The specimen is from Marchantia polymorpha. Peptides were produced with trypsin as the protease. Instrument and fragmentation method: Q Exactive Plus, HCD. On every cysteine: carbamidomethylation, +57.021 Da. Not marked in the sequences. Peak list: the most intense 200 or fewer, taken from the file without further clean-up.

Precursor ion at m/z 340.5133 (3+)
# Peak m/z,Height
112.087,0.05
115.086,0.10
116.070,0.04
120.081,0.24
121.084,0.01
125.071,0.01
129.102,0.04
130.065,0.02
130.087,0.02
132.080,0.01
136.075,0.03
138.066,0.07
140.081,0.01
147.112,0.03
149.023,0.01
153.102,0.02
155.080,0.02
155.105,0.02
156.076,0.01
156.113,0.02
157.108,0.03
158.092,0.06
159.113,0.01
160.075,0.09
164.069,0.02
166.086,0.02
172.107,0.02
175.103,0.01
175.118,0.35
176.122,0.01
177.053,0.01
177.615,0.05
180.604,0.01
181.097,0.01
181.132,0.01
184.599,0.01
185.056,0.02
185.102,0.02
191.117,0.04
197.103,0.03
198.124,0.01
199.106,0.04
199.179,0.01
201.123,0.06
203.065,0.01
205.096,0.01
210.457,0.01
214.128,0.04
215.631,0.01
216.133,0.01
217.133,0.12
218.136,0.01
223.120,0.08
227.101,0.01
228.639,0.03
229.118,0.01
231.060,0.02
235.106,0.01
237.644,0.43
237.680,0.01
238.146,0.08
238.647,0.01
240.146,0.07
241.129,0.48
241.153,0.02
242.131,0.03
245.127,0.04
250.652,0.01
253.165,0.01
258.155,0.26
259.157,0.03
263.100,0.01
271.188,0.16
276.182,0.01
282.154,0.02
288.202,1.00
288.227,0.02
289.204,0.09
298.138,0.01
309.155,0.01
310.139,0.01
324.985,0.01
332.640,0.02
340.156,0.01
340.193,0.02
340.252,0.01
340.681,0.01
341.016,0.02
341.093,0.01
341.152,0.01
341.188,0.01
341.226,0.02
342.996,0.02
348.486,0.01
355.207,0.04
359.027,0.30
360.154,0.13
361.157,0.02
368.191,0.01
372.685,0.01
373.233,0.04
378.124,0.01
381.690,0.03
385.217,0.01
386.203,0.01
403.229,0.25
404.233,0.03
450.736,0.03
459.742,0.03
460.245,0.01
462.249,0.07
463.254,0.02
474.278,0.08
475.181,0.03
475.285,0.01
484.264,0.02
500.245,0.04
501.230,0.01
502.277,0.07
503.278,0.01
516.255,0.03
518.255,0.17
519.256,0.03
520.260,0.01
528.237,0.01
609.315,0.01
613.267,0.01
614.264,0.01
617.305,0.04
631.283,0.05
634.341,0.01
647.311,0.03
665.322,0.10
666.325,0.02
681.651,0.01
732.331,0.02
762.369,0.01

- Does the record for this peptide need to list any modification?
  No reportable modification.

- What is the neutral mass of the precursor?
  1018.518 Da; that is (m/z − 1.00728) times 3.

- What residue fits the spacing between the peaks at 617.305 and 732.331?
  The gap is 115.026, which matches aspartate (D), residue mass 115.027.

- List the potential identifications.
  1. TRPFDDIR (secure)

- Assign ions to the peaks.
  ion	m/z
y1	175.118
y2	288.202
y3	403.229
y4	518.255
y5	665.322
y6	762.369
y6²⁺	381.690
y7²⁺	459.742
b2	258.155
b3	355.207
b4	502.277
b5	617.305
b5²⁺	309.155
b6	732.331
y1-H2O	157.108
y1-NH3	158.092
y3-H2O	385.217
y3-NH3	386.203
y4-H2O	500.245
y4-NH3	501.230
y5-H2O	647.311
y6-H2O²⁺	372.685
y7-H2O²⁺	450.736
b2-H2O	240.146
b2-NH3	241.129
b4-H2O	484.264
a4	474.278
internal-DI-CO	201.123
internal-DD-CO	203.065
internal-PF-CO	217.133
internal-DI	229.118
internal-DD	231.060
internal-FD-CO	235.106
internal-PF	245.127
internal-FD	263.100
internal-PFD	360.154
internal-PFDD	475.181
internal-RPFD	516.255
immonium R-NH3	112.087
immonium F	120.081
immonium F+i	121.084
y1+i	176.122
internal-PF-CO+i	218.136
b2-NH3+i	242.131
b2+i	259.157
y2+i	289.204
internal-PFD+i	361.157
y3+i	404.233
y7²⁺+i	460.245
a4+i	475.285
b4+i	503.278
y4+i	519.256
y4+2i	520.260
y5+i	666.325

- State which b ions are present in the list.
  b2, b3, b4, b5 and b6.

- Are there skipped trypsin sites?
  Zero.